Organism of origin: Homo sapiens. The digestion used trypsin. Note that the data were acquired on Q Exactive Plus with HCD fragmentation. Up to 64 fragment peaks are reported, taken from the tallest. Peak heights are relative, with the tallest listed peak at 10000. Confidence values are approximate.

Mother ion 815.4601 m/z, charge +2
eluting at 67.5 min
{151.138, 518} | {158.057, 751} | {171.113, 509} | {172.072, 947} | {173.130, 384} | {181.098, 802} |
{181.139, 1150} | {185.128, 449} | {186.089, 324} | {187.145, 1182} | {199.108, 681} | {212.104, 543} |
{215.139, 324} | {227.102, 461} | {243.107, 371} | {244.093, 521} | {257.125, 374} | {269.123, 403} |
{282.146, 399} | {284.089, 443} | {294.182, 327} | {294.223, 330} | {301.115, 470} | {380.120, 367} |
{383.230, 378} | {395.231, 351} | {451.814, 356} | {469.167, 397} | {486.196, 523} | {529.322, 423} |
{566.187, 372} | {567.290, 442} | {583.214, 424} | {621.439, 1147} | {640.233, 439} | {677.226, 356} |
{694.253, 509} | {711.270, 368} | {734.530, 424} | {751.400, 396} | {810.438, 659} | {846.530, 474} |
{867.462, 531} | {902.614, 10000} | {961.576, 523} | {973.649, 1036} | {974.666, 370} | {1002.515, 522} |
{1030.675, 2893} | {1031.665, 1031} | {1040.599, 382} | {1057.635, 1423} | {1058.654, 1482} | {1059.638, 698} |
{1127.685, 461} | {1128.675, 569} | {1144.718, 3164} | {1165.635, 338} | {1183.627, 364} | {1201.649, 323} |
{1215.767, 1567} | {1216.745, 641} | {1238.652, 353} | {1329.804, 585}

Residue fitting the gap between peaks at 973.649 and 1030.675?
Between the peaks lies a gap of 57.026, matching glycine (G), for which the residue mass is 57.021.

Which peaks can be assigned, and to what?
b2 172.072
y1 181.139
int AI 185.128
int NA 186.089
int IT-CO 187.145
int IT 215.139
int ANG 243.107
int NE 244.093
b3-NH3 284.089
y2 294.223
b3 301.115
int PAIT 383.230
y8²⁺ 451.814
b5-NH3 469.167
b5 486.196
b6-NH3 583.214
y5 621.439
b7-NH3 640.233
b8-NH3 711.270
y6 734.530
y8 902.614
y9 973.649
y10 1030.675
y11-NH3 1127.685
y11 1144.718
y12 1215.767
y13 1329.804

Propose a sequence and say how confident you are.
#1 GNENANGAPAITLLIR(+6.02) - almost certain

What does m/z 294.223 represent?
m/z 294.223 is due to y2, that is, the last 2 residues (IR), charge 1+.

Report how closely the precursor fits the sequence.
Calc. m/z 815.4544, error +7.1 ppm.